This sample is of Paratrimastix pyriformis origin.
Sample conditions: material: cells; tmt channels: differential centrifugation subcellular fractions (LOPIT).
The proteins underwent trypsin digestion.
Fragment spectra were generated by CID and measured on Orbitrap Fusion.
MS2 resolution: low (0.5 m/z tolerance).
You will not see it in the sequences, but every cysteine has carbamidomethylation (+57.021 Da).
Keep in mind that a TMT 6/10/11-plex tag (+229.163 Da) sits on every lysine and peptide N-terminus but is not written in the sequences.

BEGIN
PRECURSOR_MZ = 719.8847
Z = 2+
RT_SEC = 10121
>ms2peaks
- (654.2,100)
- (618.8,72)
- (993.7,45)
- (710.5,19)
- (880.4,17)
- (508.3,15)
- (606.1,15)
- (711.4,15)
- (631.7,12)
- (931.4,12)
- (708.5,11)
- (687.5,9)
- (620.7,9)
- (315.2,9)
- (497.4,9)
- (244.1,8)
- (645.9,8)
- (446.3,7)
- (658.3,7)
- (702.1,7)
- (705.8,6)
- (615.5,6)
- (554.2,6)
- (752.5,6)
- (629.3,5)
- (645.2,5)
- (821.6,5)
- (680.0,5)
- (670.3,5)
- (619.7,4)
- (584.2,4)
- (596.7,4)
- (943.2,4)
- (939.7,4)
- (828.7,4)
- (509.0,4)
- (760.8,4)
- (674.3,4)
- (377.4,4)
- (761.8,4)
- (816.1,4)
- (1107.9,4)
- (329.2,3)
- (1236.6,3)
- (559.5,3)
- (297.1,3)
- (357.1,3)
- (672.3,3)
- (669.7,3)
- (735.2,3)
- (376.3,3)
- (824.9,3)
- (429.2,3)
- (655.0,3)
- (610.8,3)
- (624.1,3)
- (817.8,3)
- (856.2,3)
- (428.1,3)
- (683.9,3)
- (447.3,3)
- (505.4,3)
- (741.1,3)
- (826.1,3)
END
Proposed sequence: FMPFQINEAL (very strong, 99%)
Modified residues: only the fixed ones
Error: +1.3 ppm
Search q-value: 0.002
Species: Paratrimastix pyriformis
Observed mass: 1437.755 Da
Termini: one end was not made by the enzyme
Stretches of unproven order: P3-F4, N7-E8, A9-L10
Peak identities: {"y3-NH3": 315.2, "b1": 377.4, "y4-NH3": 429.2, "y4": 446.3, "y4 M+1": 447.3, "b2": 508.3, "y6-NH3": 670.3, "y6": 687.5, "b4": 752.5, "b5": 880.4, "y8": 931.4, "b6": 993.7, "b8": 1236.6}